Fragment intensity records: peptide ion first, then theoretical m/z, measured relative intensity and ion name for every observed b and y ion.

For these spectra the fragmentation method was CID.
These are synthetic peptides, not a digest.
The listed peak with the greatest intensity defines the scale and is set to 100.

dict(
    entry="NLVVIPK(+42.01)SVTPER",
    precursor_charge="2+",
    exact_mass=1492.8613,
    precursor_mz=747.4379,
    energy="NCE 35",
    peak_mz=[228.134, 327.203, 401.214, 426.271, 429.738, 447.276, 478.264, 502.262, 534.806, 539.355, 547.334, 584.340, 595.861, 601.330, 633.874, 636.408, 660.382, 688.362, 690.417, 806.513, 858.468, 893.545, 955.521, 992.614, 1068.605, 1093.662, 1167.673, 1190.714, 1266.742, 1319.757],
    rel=[4, 28, 10, 25, 2, 1, 5, 20, 4, 28, 1, 4, 3, 4, 10, 3, 10, 5, 6, 4, 3, 2, 100, 18, 36, 10, 34, 3, 7, 4],
    ann=["b2", "b3", "y3", "b4", "y7++", "b8++", "y8++", "y4", "y9++", "b5", "b10++", "y10++", "b11++", "y5", "y11++", "b6", "b12++", "y6", "y12++", "b7", "y7", "b8", "y8", "b9", "y9", "b10", "y10", "b11", "y11", "b12"]
)

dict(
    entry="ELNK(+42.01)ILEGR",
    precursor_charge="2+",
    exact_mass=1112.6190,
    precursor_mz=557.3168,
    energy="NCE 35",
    peak_mz=[175.119, 232.140, 243.134, 357.177, 361.183, 379.232, 436.253, 441.750, 470.261, 474.267, 492.795, 527.282, 587.351, 640.366, 753.451, 757.457, 871.500, 882.493, 939.515, 984.584],
    rel=[2, 41, 2, 3, 65, 3, 19, 1, 1, 100, 3, 12, 55, 11, 9, 10, 12, 10, 2, 3],
    ann=["y1", "y2", "b2", "b3", "y3", "y6++", "y7++", "b7++", "b8++", "y4", "y8++", "b4", "y5", "b5", "b6", "y6", "y7", "b7", "b8", "y8"]
)

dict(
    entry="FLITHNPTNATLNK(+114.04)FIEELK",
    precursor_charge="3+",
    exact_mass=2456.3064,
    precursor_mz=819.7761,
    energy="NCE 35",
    peak_mz=[259.645, 260.197, 261.160, 316.187, 363.700, 374.244, 389.239, 412.227, 462.751, 475.292, 510.790, 518.282, 519.772, 555.291, 567.811, 605.814, 612.350, 624.353, 631.366, 662.356, 674.877, 710.396, 719.378, 726.393, 767.417, 778.435, 823.446, 840.447, 866.467, 913.981, 923.489, 924.494, 970.523, 992.018, 1020.572, 1035.044, 1038.537, 1042.542, 1099.084, 1099.566, 1109.574, 1134.615, 1156.108, 1210.621, 1247.699, 1323.706, 1348.747, 1419.784, 1437.749, 1533.827, 1731.928],
    rel=[2, 12, 19, 2, 1, 7, 14, 1, 2, 8, 17, 36, 11, 10, 17, 9, 13, 20, 35, 9, 18, 26, 12, 37, 18, 87, 3, 22, 44, 16, 42, 26, 26, 70, 30, 17, 19, 100, 28, 79, 25, 57, 26, 18, 25, 19, 11, 5, 8, 3, 4],
    ann=["y4++", "y2", "b2", "y5++", "b6++", "b3", "y3", "b7++", "b8++", "b4", "y7++", "y4", "b9++", "b10++", "y8++", "b11++", "b5", "y9++", "y5", "b12++", "y10++", "y11++", "b13++", "b6", "y12++", "y6", "b7", "b14++", "y14++", "b15++", "y15++", "b8", "b16++", "y16++", "y7", "b17++", "b9", "y17++", "y18++", "b18++", "b10", "y8", "b19++", "b11", "y9", "b12", "y10", "y11", "b13", "y12", "y14"]
)

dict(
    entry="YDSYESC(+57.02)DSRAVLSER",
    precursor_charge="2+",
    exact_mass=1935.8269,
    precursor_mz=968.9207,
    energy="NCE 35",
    peak_mz=[459.262, 504.278, 640.307, 674.383, 829.876, 830.484, 905.298, 917.516, 1020.325, 1263.458, 1762.722],
    rel=[8, 2, 12, 4, 100, 8, 10, 19, 6, 4, 4],
    ann=["y8++", "y4", "y11++", "y6", "y14++", "y7", "b7", "y8", "b8", "b10", "b15"]
)

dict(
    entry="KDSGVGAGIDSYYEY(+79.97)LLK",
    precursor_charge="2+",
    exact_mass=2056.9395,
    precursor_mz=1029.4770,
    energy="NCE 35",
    peak_mz=[331.161, 373.281, 388.183, 393.211, 450.725, 487.251, 544.273, 575.772, 615.310, 616.311, 637.273, 657.304, 672.331, 693.815, 721.825, 722.326, 745.353, 757.844, 785.415, 786.355, 843.340, 864.400, 899.882, 900.442, 907.916, 908.417, 956.424, 965.430, 987.474, 1071.480, 1150.537, 1158.512, 1273.539, 1313.601, 1386.623, 1442.643, 1443.644, 1514.681, 1571.703, 1670.771, 1685.673, 1727.793, 1798.757, 1814.825, 1911.841, 1929.852],
    rel=[1, 8, 4, 2, 3, 19, 5, 4, 16, 19, 2, 7, 8, 4, 10, 3, 9, 12, 34, 18, 21, 13, 26, 80, 23, 39, 28, 94, 25, 19, 27, 100, 50, 16, 12, 15, 57, 15, 55, 10, 9, 8, 12, 12, 14, 5],
    ann=["b3", "y3", "b4", "b9++", "b10++", "b5", "b6", "b12++", "b7", "y4", "y9++", "b13++", "b8", "y10++", "b14++", "y11++", "y5", "y12++", "b9", "y13++", "b15++", "y15++", "b16++", "b10", "y16++", "y6", "b17++", "y17++", "b11", "y7", "b12", "y8", "y9", "b13", "y10", "b14", "y11", "y12", "y13", "y14", "b15", "y15", "b16", "y16", "b17", "y17"]
)

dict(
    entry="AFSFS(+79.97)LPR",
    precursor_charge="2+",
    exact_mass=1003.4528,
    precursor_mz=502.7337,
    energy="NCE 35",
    peak_mz=[175.119, 219.113, 272.172, 276.631, 306.145, 385.256, 393.681, 453.213, 467.215, 552.254, 620.212, 733.296, 786.355, 830.348],
    rel=[5, 11, 26, 2, 1, 12, 2, 100, 11, 1, 6, 2, 20, 1],
    ann=["y1", "b2", "y2", "y4++", "b3", "y3", "y6++", "b4", "y7++", "y4", "b5", "b6", "y6", "b7"]
)

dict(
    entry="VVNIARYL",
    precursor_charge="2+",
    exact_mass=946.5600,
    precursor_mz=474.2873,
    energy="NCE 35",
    peak_mz=[199.144, 261.655, 295.165, 313.187, 327.208, 375.219, 408.740, 424.753, 426.271, 451.266, 497.308, 522.303, 635.388, 653.409, 749.430, 816.473, 848.499],
    rel=[31, 5, 15, 22, 5, 20, 10, 5, 36, 28, 7, 64, 20, 16, 100, 14, 2],
    ann=["b2", "y4++", "y2", "b3", "b6++", "y6++", "b7++", "y7++", "b4", "y3", "b5", "y4", "y5", "b6", "y6", "b7", "y7"]
)

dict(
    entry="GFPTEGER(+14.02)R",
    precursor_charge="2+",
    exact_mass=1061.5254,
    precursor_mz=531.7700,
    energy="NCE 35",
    peak_mz=[175.119, 205.097, 266.154, 330.675, 345.236, 381.199, 403.198, 429.725, 474.278, 503.259, 589.262, 660.342, 718.304, 761.390, 858.443, 888.421],
    rel=[13, 2, 11, 2, 57, 2, 2, 100, 2, 10, 1, 2, 19, 4, 5, 15],
    ann=["y1", "b2", "y4++", "y5++", "y2", "y6++", "b4", "y7++", "y3", "y8++", "b6", "y5", "b7", "y6", "y7", "b8"]
)

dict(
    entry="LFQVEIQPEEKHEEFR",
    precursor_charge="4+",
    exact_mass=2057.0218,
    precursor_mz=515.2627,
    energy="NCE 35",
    peak_mz=[261.160, 322.187, 359.169, 389.218, 400.860, 451.230, 481.241, 487.738, 488.287, 524.255, 557.278, 599.964, 600.786, 617.329, 648.987, 664.815, 717.331, 721.357, 730.413, 785.878, 835.413],
    rel=[9, 2, 1, 5, 12, 3, 7, 3, 4, 6, 38, 60, 100, 8, 25, 3, 1, 3, 5, 4, 2],
    ann=["b2", "y2", "y5++", "b3", "y9+++", "y3", "y11+++", "y7++", "b4", "y12+++", "y13+++", "y14+++", "y9++", "b5", "y15+++", "y10++", "y5", "y11++", "b6", "y12++", "y13++"]
)

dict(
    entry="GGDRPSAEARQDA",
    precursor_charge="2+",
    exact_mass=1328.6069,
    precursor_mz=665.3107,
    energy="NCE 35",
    peak_mz=[386.178, 489.242, 499.244, 550.776, 560.279, 563.273, 608.289, 620.787, 636.800, 641.300, 689.321, 760.358, 770.343, 841.380, 847.390, 944.443],
    rel=[6, 3, 13, 54, 31, 3, 5, 100, 6, 4, 1, 1, 32, 6, 2, 25],
    ann=["b4", "y4", "b10++", "y10++", "y5", "b11++", "y11++", "b12++", "y12++", "b7", "y6", "y7", "b8", "b9", "y8", "y9"]
)

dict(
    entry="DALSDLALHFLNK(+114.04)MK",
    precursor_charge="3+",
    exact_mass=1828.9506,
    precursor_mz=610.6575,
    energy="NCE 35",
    peak_mz=[187.071, 260.649, 278.153, 300.155, 374.213, 387.187, 447.747, 468.743, 502.214, 516.276, 520.291, 542.277, 572.818, 598.819, 634.334, 655.841, 664.879, 686.336, 722.392, 747.418, 765.909, 776.910, 799.420, 822.451, 842.430, 894.487, 936.479, 1083.547],
    rel=[7, 1, 1, 9, 2, 5, 2, 4, 3, 6, 3, 7, 16, 21, 10, 1, 11, 3, 26, 4, 100, 3, 2, 65, 9, 3, 2, 1],
    ann=["b2", "y3++", "y2", "b3", "y5++", "b4", "y6++", "b9++", "b5", "y7++", "y3", "b10++", "y8++", "b11++", "y4", "b12++", "y10++", "b7", "y11++", "y5", "y12++", "b13++", "b8", "y13++", "b14++", "y6", "b9", "b10"]
)

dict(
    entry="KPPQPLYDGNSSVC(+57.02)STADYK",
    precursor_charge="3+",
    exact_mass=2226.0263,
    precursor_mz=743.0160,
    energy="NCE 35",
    peak_mz=[226.155, 310.176, 323.208, 412.737, 422.679, 425.203, 451.266, 470.250, 472.213, 496.240, 498.761, 515.729, 548.319, 555.783, 559.245, 597.288, 599.299, 616.267, 642.815, 644.777, 661.403, 684.320, 692.349, 702.291, 772.364, 783.822, 815.880, 824.466, 844.351, 866.404, 888.891, 901.923, 939.493, 943.419, 959.436, 996.515, 1001.447, 1030.451, 1040.968, 1110.558, 1117.483, 1197.590, 1284.622, 1288.547, 1383.690],
    rel=[1, 17, 2, 1, 11, 9, 11, 2, 12, 10, 1, 4, 1, 11, 10, 9, 15, 3, 15, 5, 9, 43, 29, 7, 13, 6, 5, 7, 100, 5, 21, 4, 5, 27, 40, 3, 6, 23, 12, 8, 6, 6, 3, 1, 2],
    ann=["b2", "y2", "b3", "b7++", "y7++", "y3", "b4", "b8++", "y8++", "y4", "b9++", "y9++", "b5", "b10++", "y10++", "y5", "b11++", "y11++", "b12++", "y12++", "b6", "y6", "b13++", "y13++", "b14++", "y14++", "b15++", "b7", "y7", "b16++", "y16++", "b17++", "b8", "y8", "b18++", "b9", "y18++", "y9", "b19++", "b10", "y10", "b11", "b12", "y12", "b13"]
)